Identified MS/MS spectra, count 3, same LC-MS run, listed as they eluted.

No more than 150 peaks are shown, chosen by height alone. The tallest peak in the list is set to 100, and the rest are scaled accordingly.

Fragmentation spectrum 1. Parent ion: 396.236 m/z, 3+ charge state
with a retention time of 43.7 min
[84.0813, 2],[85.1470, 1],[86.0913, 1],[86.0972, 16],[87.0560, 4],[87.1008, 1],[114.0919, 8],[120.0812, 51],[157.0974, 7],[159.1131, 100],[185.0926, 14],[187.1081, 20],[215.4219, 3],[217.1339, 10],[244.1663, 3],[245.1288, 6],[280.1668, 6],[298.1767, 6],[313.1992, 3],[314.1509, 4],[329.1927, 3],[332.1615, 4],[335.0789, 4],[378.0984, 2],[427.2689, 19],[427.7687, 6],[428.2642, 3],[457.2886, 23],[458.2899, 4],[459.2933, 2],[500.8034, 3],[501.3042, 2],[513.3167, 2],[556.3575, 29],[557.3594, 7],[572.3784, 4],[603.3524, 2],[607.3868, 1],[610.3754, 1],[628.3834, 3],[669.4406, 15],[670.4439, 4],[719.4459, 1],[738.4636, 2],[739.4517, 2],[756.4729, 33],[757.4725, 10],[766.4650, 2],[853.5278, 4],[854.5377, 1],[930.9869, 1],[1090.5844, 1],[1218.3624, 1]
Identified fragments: 244.1663 (y2), 457.2886 (y4), 556.3575 (y5), 669.4406 (y6), 756.4729 (y7), 853.5278 (y8), 427.2689 (y8^2), 500.8034 (y9^2), 187.1081 (b2), 738.4636 (y7-H2O), 739.4517 (y7-NH3), 159.1131 (a2), 157.0974 (int(VG)), 185.0926 (int(PS)), 217.1339 (int(FP-CO)), 245.1288 (int(FP)), 280.1668 (int(PSI-H2O)), 298.1767 (int(PSI)), 313.1992 (int(VGR)), 314.1509 (int(FPS-H2O)), 332.1615 (int(FPS)), 84.0813 (immonium K-NH3), 86.0972 (immonium L/I), 120.0812 (immonium F), 87.1008 (immonium L/I 13C), 427.7687 (y8^2 13C), 458.2899 (y4 13C), 459.2933 (y4 13C2), 501.3042 (y9^2 13C), 557.3594 (y5 13C), 670.4439 (y6 13C), 757.4725 (y7 13C), 854.5377 (y8 13C)
ID: SVFPSIVGRPK, probability 0.99
Formula: C55H91N15O14 | Neutral mass: 1185.686 Da

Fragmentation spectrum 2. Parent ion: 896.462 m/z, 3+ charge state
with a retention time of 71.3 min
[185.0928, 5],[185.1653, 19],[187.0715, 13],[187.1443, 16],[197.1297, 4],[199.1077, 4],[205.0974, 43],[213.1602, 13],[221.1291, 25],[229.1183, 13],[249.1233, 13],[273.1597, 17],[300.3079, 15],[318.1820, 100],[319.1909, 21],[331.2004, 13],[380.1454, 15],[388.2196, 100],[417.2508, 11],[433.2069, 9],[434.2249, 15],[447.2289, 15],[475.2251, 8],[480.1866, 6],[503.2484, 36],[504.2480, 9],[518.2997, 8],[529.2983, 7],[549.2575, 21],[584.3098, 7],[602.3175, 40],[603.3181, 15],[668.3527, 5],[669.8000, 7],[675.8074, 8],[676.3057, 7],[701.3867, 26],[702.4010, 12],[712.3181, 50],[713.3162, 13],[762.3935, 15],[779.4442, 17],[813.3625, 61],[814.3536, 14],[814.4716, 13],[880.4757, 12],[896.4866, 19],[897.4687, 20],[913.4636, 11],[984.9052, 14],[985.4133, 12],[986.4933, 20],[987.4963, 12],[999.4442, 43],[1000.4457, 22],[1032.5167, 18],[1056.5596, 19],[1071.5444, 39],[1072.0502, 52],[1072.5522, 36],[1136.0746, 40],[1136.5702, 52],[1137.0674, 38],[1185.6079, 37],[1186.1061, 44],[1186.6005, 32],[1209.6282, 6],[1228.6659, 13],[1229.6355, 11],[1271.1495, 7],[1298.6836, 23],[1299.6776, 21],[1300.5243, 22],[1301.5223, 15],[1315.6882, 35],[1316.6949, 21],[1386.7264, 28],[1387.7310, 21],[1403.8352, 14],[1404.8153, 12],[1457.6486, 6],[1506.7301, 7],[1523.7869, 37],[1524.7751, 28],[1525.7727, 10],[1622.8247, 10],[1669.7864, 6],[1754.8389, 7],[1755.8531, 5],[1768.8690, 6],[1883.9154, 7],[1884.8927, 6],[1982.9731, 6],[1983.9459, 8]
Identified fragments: 331.2004 (y3), 388.2196 (y4), 503.2484 (y5), 602.3175 (y6), 701.3867 (y7), 814.4716 (y8), 1056.5596 (y10), 1228.6659 (y12), 1315.6882 (y13), 1386.7264 (y14), 1523.7869 (y15), 762.3935 (y15^2), 986.4933 (y19^2), 1071.5444 (y21^2), 1136.0746 (y22^2), 1185.6079 (y23^2), 205.0974 (b2), 318.1820 (b3), 417.2508 (b4), 1271.1495 (b25^2), 584.3098 (y6-H2O), 185.0928 (int(PS)), 185.1653 (int(IV-CO)), 187.0715 (int(EG)), 213.1602 (int(IV)), 229.1183 (int(VE)), 504.2480 (y5 13C), 603.3181 (y6 13C), 1072.0502 (y21^2 13C), 1072.5522 (y21^2 13C2), 1136.5702 (y22^2 13C), 1137.0674 (y22^2 13C2), 1186.1061 (y23^2 13C), 1186.6005 (y23^2 13C2), 1316.6949 (y13 13C), 1387.7310 (y14 13C)
ID: FGIVEGLM[+15.9949]TTVHASTANQLVVDGPSK, probability 0.99
Formula: C117H191N31O39S | Neutral mass: 2686.364 Da

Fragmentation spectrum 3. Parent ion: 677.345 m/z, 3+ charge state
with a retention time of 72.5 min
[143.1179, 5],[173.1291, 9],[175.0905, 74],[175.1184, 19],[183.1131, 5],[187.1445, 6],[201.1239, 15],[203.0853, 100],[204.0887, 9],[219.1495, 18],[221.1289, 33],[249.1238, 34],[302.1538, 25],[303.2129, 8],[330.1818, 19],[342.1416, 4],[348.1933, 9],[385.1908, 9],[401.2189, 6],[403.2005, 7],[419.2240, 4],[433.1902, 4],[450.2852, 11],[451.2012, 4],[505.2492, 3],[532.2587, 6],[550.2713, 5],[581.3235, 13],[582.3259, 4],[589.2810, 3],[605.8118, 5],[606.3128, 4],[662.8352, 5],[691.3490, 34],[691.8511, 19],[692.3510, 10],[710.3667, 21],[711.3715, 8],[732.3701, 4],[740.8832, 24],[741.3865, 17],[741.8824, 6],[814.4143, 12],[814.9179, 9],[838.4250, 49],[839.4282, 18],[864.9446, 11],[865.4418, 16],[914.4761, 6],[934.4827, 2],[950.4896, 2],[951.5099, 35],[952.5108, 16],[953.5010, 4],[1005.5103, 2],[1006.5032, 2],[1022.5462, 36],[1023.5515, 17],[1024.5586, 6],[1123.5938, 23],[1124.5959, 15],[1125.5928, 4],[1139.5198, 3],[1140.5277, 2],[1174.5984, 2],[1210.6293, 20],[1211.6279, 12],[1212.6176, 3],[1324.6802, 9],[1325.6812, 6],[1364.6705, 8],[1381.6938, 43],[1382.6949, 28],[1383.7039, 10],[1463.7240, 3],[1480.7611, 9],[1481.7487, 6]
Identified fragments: 175.1184 (y1), 303.2129 (y2), 450.2852 (y3), 581.3235 (y4), 710.3667 (y5), 838.4250 (y6), 951.5099 (y7), 1022.5462 (y8), 1123.5938 (y9), 1210.6293 (y10), 605.8118 (y10^2), 1324.6802 (y11), 662.8352 (y11^2), 1381.6938 (y12), 691.3490 (y12^2), 1480.7611 (y13), 740.8832 (y13^2), 814.4143 (y14^2), 864.9446 (y15^2), 914.4761 (y16^2), 203.0853 (b2), 302.1538 (b3), 403.2005 (b4), 550.2713 (b5), 934.4827 (y7-NH3), 1005.5103 (y8-NH3), 1364.6705 (y12-NH3), 1463.7240 (y13-NH3), 732.3701 (y13-NH3^2), 385.1908 (b4-H2O), 532.2587 (b5-H2O), 1174.5984 (b12-H2O), 175.0905 (a2), 173.1291 (int(VT-CO)), 183.1131 (int(VT-H2O)), 201.1239 (int(VT)), 221.1289 (int(TF-CO)), 249.1238 (int(TF)), 330.1818 (int(VTF-H2O)), 348.1933 (int(VTF)), 204.0887 (b2 13C), 582.3259 (y4 13C), 606.3128 (y10^2 13C), 691.8511 (y12^2 13C), 692.3510 (y12^2 13C2), 711.3715 (y5 13C), 741.3865 (y13^2 13C), 741.8824 (y13^2 13C2), 814.9179 (y14^2 13C), 839.4282 (y6 13C), 865.4418 (y15^2 13C), 952.5108 (y7 13C), 1023.5515 (y8 13C), 1024.5586 (y8 13C2), 1124.5959 (y9 13C), 1125.5928 (y9 13C2), 1211.6279 (y10 13C), 1325.6812 (y11 13C), 1382.6949 (y12 13C), 1383.7039 (y12 13C2)
ID: MAVTFVGNSTAIQEMFKR, probability 0.99
Formula: C89H144N24O26S2 | Neutral mass: 2029.013 Da

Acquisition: Sampled organism(s): Plasmodium falciparum 3D7. Sample conditions: strain: 3D7. Protease: trypsin. The peptide ions were fragmented by HCD; the mass spectrometer was Q Exactive HF-X.